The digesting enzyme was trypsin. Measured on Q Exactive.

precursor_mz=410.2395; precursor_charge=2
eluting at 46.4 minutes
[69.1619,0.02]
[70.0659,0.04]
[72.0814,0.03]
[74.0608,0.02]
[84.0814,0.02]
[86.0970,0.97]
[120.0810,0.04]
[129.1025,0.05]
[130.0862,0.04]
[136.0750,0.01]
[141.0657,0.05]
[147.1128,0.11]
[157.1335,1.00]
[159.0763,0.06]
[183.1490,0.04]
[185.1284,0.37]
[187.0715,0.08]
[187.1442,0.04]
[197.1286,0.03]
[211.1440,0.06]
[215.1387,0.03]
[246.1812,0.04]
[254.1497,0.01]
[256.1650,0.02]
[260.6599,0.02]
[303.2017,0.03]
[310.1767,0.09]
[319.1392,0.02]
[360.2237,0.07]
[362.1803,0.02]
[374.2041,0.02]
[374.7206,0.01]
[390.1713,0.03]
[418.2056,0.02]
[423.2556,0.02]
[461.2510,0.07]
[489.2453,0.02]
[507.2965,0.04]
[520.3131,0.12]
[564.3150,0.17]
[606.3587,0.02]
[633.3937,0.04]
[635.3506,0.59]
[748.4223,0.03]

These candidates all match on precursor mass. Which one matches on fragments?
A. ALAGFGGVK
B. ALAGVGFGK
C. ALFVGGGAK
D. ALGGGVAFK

Pick A, ALAGFGGVK. Matched b and y ions per candidate: 11 for A, 9 for B, 5 for C and 5 for D.

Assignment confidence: secure, 99%
Ions assigned: 72.0814 -> imm. V, 84.0814 -> imm. K-NH3, 86.0970 -> imm. L/I, 120.0810 -> imm. F, 129.1025 -> y1-H2O, 130.0862 -> y1-NH3, 147.1128 -> y1, 157.1335 -> a2, 185.1284 -> b2, 246.1812 -> y2, 254.1497 -> y5++, 256.1650 -> b3, 303.2017 -> y3, 319.1392 -> int GFGG, 360.2237 -> y4, 374.7206 -> y8++, 507.2965 -> y5, 564.3150 -> y6, 635.3506 -> y7